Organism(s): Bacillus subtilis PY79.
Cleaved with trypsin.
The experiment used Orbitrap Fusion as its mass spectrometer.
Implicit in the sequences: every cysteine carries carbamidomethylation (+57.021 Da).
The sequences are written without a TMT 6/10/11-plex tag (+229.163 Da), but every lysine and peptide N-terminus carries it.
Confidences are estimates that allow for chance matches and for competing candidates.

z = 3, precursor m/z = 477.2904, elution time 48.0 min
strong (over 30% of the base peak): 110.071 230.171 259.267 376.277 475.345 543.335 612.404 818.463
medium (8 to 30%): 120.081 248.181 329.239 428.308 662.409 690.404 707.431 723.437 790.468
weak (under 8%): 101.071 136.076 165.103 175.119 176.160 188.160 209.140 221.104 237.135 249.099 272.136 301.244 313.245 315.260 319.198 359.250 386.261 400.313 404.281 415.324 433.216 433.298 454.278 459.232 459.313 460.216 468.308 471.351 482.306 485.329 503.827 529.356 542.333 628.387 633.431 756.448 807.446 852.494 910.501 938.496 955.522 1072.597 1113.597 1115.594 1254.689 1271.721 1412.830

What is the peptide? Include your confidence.
* VVDFQHVK (prob. 99%)

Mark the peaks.
101.071 = imm Q; 110.071 = imm H; 120.081 = imm F; 209.140 = internal-HV-CO; 230.171 = tag ion; 237.135 = internal-HV; 301.244 = a1; 329.239 = b1; 359.250 = y1-NH3; 376.277 = y1; 400.313 = a2; 428.308 = b2; 475.345 = y2; 543.335 = b3; 612.404 = y3; 662.409 = a4; 690.404 = b4; 723.437 = y4-NH3; 790.468 = a5; 818.463 = b5; 938.496 = b6-NH3; 955.522 = b6

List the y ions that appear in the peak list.
y1, y2 and y3.